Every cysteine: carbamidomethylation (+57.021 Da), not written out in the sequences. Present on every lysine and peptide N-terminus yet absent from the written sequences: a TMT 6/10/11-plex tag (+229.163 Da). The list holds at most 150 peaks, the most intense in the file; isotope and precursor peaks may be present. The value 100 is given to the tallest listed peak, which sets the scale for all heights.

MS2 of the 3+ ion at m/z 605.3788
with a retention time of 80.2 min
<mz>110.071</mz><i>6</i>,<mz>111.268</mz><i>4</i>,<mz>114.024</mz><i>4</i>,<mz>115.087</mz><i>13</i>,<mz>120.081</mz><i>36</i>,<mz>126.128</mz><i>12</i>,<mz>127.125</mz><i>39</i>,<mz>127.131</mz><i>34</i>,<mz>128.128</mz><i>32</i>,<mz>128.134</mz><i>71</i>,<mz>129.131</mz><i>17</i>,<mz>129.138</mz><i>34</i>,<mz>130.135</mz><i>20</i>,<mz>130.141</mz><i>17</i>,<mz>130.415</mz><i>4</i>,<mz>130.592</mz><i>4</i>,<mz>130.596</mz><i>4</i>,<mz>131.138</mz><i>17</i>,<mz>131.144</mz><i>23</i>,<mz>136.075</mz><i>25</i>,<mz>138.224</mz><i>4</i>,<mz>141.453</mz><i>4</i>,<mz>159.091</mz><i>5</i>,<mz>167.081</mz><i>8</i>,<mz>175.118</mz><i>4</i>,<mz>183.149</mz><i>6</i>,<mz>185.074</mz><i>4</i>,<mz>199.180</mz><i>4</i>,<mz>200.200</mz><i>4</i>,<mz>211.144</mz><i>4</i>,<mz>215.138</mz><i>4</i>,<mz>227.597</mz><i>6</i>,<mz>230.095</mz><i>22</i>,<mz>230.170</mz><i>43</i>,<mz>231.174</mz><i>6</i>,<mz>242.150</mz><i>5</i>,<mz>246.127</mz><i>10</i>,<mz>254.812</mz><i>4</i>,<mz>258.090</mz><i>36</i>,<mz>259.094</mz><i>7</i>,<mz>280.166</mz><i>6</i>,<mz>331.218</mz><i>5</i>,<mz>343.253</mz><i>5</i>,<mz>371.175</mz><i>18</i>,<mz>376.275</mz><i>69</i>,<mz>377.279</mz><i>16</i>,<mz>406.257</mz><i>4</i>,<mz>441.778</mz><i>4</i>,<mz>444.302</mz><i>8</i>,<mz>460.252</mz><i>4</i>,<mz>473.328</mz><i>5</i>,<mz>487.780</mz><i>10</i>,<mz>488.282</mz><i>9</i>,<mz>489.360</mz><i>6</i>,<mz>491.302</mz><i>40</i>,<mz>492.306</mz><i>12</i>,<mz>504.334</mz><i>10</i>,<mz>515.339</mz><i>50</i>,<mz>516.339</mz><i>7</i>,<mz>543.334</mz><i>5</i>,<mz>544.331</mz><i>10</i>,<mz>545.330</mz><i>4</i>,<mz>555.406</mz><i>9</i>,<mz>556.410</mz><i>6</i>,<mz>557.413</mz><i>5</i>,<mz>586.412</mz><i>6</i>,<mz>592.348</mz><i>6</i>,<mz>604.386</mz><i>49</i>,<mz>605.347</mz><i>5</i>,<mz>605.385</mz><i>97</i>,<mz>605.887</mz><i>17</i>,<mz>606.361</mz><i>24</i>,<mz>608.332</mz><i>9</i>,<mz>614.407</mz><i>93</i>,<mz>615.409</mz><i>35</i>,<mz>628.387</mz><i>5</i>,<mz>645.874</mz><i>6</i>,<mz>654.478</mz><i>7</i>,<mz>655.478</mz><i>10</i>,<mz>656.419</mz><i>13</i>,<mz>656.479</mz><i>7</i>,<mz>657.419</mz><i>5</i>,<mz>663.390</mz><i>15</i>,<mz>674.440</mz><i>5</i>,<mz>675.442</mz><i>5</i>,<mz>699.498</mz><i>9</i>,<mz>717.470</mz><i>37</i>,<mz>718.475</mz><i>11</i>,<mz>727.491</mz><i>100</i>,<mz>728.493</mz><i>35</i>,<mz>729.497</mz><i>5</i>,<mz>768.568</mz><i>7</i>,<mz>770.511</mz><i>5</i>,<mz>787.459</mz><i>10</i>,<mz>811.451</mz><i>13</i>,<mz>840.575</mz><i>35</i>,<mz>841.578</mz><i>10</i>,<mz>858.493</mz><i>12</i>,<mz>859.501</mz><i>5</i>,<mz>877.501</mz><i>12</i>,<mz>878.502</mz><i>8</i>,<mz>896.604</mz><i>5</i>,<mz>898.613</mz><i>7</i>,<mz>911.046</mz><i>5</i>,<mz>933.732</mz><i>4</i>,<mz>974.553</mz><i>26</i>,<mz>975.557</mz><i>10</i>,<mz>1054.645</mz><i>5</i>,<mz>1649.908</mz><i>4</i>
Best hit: TIAVLLPCLLDK, probability 99%
PTMs: only the fixed ones
Cleavages seen: 10 of 11
Fragment annotation: 126.13: tag reporter | 127.13: tag reporter | 127.13: tag reporter | 128.13: tag reporter | 128.13: tag reporter | 129.13: tag reporter | 129.14: tag reporter | 130.14: tag reporter | 130.14: tag reporter | 131.14: tag reporter | 131.14: tag reporter | 183.15: internal-LP-CO | 211.14: internal-LP | 230.10: internal-PC-CO | 230.17: whole tag | 231.17: whole tag isotope | 258.09: internal-PC | 259.09: internal-PC isotope | 331.22: b1 | 371.18: internal-LPC | 376.28: y1 | 377.28: y1 isotope | 444.30: b2 | 487.78: y6++ | 488.28: y6++ isotope | 491.30: y2 | 492.31: y2 isotope | 515.34: b3 | 516.34: b3 isotope | 586.41: a4 | 592.35: y8-NH3++ | 614.41: b4 | 615.41: b4 isotope | 699.50: a5 | 717.47: y4 | 718.48: y4 isotope | 727.49: b5 | 728.49: b5 isotope | 729.50: b5 2nd isotope | 840.58: b6 | 841.58: b6 isotope | 877.50: y5 | 878.50: y5 isotope | 974.55: y6 | 975.56: y6 isotope
Apparently also in the isolation window: VLLVLELQGLQK (3+), giving 504.33: y2 | 555.41: b3 | 654.48: b4 | 674.44: y4 | 896.60: b6

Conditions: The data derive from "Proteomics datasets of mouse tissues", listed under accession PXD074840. organism=Mus musculus. Sample conditions: strain: C57BL/6N; sex: male and female mixed in TMT set. Protease for the digest: trypsin. Measured on Orbitrap Exploris 240 (HCD).